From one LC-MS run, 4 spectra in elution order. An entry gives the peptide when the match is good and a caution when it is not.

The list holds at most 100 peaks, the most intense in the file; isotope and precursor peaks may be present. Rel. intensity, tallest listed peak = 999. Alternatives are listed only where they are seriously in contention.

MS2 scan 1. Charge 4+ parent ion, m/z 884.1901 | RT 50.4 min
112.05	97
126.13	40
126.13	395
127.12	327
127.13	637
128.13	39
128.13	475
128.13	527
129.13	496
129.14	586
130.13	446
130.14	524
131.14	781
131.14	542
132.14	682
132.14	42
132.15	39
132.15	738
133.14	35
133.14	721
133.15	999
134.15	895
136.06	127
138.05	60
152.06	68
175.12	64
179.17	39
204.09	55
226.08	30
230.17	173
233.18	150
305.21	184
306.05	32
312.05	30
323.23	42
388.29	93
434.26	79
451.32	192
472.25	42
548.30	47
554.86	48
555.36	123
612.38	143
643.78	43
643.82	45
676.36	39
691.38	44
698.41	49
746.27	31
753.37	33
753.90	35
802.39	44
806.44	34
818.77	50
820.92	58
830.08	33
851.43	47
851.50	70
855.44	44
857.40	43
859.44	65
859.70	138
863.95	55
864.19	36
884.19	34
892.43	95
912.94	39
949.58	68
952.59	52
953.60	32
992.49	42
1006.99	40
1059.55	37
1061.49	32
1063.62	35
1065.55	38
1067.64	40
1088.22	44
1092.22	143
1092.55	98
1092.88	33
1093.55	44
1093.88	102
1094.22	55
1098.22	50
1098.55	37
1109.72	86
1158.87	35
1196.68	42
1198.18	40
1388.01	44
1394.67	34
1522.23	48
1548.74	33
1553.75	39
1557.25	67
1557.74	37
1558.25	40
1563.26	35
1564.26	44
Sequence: (tmtpro)-ENQSEGK(tmtpro)GSDS(ph)DSEGDNPEK(tmtpro)K(tmtpro)
How sure: 80%
Next best: (tmtpro)-ENQSEGK(tmtpro)GS(ph)DSDSEGDNPEK(tmtpro)K(tmtpro) (confidence 15%)
Species: Homo sapiens
Ions assigned, taking the likeliest candidate:
| m/z | ion |
|---|---|
| 451.32 | y1 +K(tmtpro) |
| 1109.72 | y4 +PEK(tmtpro) |
| 555.36 | y4^2+ |
| 612.38 | y5^2+ +N |
| 698.41 | y7^2+ +GD |
| 806.44 | y9^2+ +SE |
| 434.26 | b1 +(tmtpro)-E |
| 548.30 | b2 +N |
| 676.36 | b3 +Q |
| 892.43 | b5 +SE |
| 691.38 | b7^2+ +GK(tmtpro) |
| 820.92 | b10^2+ +GSD |
| 855.44 | b11-H3PO4^2+ |
| 912.94 | b12-H3PO4^2+ |
| 859.70 | prec-H3PO4^4+ |
| 884.19 | prec^4+ |
| 305.21 | intact tag |
| 126.13 | reporter |
| 126.13 | reporter |
| 127.12 | reporter |
| 127.13 | reporter |
| 128.13 | reporter |
| 128.13 | reporter |
| 128.13 | reporter |
| 129.13 | reporter |
| 129.14 | reporter |
| 130.13 | reporter |
| 130.14 | reporter |
| 131.14 | reporter |
| 131.14 | reporter |
| 132.14 | reporter |
| 132.14 | reporter |
| 132.15 | reporter |
| 132.15 | reporter |
| 133.14 | reporter |
| 133.14 | reporter |
| 133.15 | reporter |
| 134.15 | reporter |

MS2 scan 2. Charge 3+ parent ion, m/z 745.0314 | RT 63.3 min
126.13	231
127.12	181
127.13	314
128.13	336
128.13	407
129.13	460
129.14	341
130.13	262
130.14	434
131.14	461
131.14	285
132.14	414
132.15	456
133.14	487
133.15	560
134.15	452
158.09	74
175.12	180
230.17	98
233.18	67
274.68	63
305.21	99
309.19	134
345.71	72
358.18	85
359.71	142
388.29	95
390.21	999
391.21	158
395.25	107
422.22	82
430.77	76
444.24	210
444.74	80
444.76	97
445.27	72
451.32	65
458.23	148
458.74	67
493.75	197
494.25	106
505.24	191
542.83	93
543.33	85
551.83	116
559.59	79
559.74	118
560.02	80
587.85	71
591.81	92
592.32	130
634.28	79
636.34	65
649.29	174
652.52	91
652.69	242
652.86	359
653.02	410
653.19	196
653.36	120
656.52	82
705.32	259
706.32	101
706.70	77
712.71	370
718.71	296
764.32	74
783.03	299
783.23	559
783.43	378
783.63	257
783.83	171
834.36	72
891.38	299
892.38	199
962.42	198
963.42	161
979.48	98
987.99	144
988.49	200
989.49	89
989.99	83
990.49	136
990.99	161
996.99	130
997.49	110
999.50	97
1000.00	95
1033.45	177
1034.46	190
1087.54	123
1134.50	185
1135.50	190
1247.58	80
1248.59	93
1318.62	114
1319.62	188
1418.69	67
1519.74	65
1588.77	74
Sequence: (tmtpro)-SRS(ph)TVALTAAGEAEDGTGR
How sure: 98%
Modified residues: a TMTpro tag on the N-terminus and phosphorylation on S3
Molecular formula: C81[13C]7H151N26[15N]2O37P
Precursor error: +0.7 ppm
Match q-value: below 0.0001
Species: Homo sapiens
Ions assigned:
| m/z | ion |
|---|---|
| 175.12 | y1 +R |
| 390.21 | y4 +GTG |
| 505.24 | y5 +D |
| 634.28 | y6 +E |
| 705.32 | y7 +A |
| 834.36 | y8 +E |
| 891.38 | y9 +G |
| 962.42 | y10 +A |
| 1033.45 | y11 +A |
| 1134.50 | y12 +T |
| 1247.58 | y13 +L |
| 1318.62 | y14 +A |
| 274.68 | b2^2+ +(tmtpro)-SR |
| 358.18 | b3^2+ +S(ph) |
| 458.23 | b5^2+ +TV |
| 493.75 | b6^2+ +A |
| 636.34 | b9^2+ +LTA |
| 158.09 | y1-NH3 |
| 309.19 | b3-H3PO4^2+ |
| 359.71 | b4-H3PO4^2+ |
| 444.76 | b6-H3PO4^2+ |
| 551.83 | b8-H3PO4^2+ |
| 591.81 | b8-H2O^2+ |
| 305.21 | intact tag |
| 126.13 | reporter |
| 127.12 | reporter |
| 127.13 | reporter |
| 128.13 | reporter |
| 128.13 | reporter |
| 129.13 | reporter |
| 129.14 | reporter |
| 130.13 | reporter |
| 130.14 | reporter |
| 131.14 | reporter |
| 131.14 | reporter |
| 132.14 | reporter |
| 132.15 | reporter |
| 133.14 | reporter |
| 133.15 | reporter |
| 134.15 | reporter |
| 391.21 | y4 M+1 |
| 445.27 | b6-H3PO4^2+ M+1 |
| 458.74 | b5^2+ M+1 |
| 494.25 | b6^2+ M+1 |
| 592.32 | b8-H2O^2+ M+1 |
| 706.32 | y7 M+1 |
| 892.38 | y9 M+1 |
| 963.42 | y10 M+1 |
| 1034.46 | y11 M+1 |
| 1135.50 | y12 M+1 |
| 1248.59 | y13 M+1 |

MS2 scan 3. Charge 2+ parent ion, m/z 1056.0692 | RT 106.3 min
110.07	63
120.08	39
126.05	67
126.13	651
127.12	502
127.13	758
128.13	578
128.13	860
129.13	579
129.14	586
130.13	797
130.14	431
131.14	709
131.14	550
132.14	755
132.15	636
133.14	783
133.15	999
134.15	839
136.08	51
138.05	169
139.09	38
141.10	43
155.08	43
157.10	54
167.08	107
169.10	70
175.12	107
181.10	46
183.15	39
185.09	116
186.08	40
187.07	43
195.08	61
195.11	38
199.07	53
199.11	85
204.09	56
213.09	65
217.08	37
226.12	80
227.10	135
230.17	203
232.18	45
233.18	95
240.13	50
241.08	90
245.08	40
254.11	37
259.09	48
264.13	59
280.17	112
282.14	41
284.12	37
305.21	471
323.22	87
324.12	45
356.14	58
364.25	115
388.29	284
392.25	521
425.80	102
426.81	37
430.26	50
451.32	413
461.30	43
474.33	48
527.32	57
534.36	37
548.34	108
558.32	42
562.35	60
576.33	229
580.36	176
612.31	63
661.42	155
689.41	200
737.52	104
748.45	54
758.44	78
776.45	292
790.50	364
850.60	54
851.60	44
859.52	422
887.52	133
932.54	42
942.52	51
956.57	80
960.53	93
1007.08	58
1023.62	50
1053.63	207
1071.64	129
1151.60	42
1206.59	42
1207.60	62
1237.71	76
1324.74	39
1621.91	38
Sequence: (tmtpro)-SPSLSPSPPS(ph)PLEK(tmtpro)
How sure: 99%
Modified residues: a TMTpro tag on the N-terminus, phosphorylation on S10 and a TMTpro tag on K14
Molecular formula: C79[13C]14H154N17[15N]4O31P
Precursor error: +1.4 ppm
Species: Homo sapiens
Ions assigned:
| m/z | ion |
|---|---|
| 451.32 | y1 +K(tmtpro) |
| 580.36 | y2 +E |
| 790.50 | y4 +PL |
| 1151.60 | y7 +PPS(ph) |
| 392.25 | b1 +(tmtpro)-S |
| 576.33 | b3 +PS |
| 689.41 | b4 +L |
| 776.45 | b5 +S |
| 960.53 | b7 +PS |
| 562.35 | y2-H2O |
| 859.52 | y5-H3PO4 |
| 956.57 | y6-H3PO4 |
| 1053.63 | y7-H3PO4 |
| 527.32 | y7-H3PO4^2+ |
| 1237.71 | y9-H3PO4 |
| 1324.74 | y10-H3PO4 |
| 1621.91 | y13-H3PO4 |
| 558.32 | b3-H2O |
| 758.44 | b5-H2O |
| 942.52 | b7-H2O |
| 364.25 | a1 |
| 461.30 | a2 |
| 548.34 | a3 |
| 661.42 | a4 |
| 748.45 | a5 |
| 932.54 | a7 |
| 1007.08 | prec-H3PO4^2+ |
| 157.10 | internal PS-CO |
| 167.08 | internal PS-H2O |
| 185.09 | internal PS |
| 195.11 | internal PP |
| 264.13 | internal PSP-H2O |
| 282.14 | internal PSP |
| 305.21 | intact tag |
| 126.13 | reporter |
| 127.12 | reporter |
| 127.13 | reporter |
| 128.13 | reporter |
| 128.13 | reporter |
| 129.13 | reporter |
| 129.14 | reporter |
| 130.13 | reporter |
| 130.14 | reporter |
| 131.14 | reporter |
| 131.14 | reporter |
| 132.14 | reporter |
| 132.15 | reporter |
| 133.14 | reporter |
| 133.15 | reporter |
| 134.15 | reporter |

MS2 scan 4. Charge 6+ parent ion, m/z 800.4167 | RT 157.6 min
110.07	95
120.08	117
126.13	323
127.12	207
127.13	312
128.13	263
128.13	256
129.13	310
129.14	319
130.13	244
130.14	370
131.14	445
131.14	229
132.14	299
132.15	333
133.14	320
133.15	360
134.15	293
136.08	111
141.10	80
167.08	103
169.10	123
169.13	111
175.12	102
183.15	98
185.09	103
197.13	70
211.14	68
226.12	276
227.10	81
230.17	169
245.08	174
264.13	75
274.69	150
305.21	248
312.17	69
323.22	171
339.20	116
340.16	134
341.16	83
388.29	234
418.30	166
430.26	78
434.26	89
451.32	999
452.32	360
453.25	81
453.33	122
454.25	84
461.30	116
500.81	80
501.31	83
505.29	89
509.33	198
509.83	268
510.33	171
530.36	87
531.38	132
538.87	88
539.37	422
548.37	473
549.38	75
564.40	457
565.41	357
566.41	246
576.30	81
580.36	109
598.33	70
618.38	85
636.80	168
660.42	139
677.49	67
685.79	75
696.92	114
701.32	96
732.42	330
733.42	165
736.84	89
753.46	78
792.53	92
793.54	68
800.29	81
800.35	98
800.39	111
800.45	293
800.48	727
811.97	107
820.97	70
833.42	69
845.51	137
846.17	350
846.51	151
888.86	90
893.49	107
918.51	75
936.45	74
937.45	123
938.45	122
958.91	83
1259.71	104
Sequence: (tmtpro)-LLEDS(ph)DS(ph)EDEAAPSPLQPALRPNPTAILDEAPK(tmtpro)PK(tmtpro)
How sure: 45%
Next best: (tmtpro)-LLEDS(ph)DSEDEAAPS(ph)PLQPALRPNPTAILDEAPK(tmtpro)PK(tmtpro) (confidence 30%); (tmtpro)-LLEDSDS(ph)EDEAAPS(ph)PLQPALRPNPTAILDEAPK(tmtpro)PK(tmtpro) (confidence 10%); another sequence or form (confidence 15%)
Species: Homo sapiens
Ions assigned, taking the likeliest candidate:
| m/z | ion |
|---|---|
| 451.32 | y1 +K(tmtpro) |
| 548.37 | y2 +P |
| 274.69 | y2^2+ |
| 539.37 | y4^2+ +PK(tmtpro) |
| 696.92 | y7^2+ +DEA |
| 753.46 | y8^2+ +L |
| 846.17 | y18^3+ |
| 888.86 | y19^3+ +Q |
| 958.91 | y21^3+ +PL |
| 418.30 | b1 +(tmtpro)-L |
| 531.38 | b2 +L |
| 660.42 | b3 +E |
| 530.36 | y2-H2O |
| 339.20 | internal PLQ |
| 305.21 | intact tag |
| 126.13 | reporter |
| 127.12 | reporter |
| 127.13 | reporter |
| 128.13 | reporter |
| 128.13 | reporter |
| 129.13 | reporter |
| 129.14 | reporter |
| 130.13 | reporter |
| 130.14 | reporter |
| 131.14 | reporter |
| 131.14 | reporter |
| 132.14 | reporter |
| 132.15 | reporter |
| 133.14 | reporter |
| 133.15 | reporter |
| 134.15 | reporter |
| 452.32 | y1 M+1 |
| 453.33 | y1 M+2 |
| 549.38 | y2 M+1 |
| 846.51 | y18^3+ M+1 |

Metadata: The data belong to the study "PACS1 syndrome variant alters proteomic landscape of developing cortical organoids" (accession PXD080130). Sample: Homo sapiens. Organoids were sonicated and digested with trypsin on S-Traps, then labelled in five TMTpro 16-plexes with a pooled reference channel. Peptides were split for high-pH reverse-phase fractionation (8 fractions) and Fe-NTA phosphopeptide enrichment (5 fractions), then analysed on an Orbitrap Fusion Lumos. The digesting enzyme was trypsin. Fragmentation by HCD; spectra measured on Orbitrap Fusion Lumos.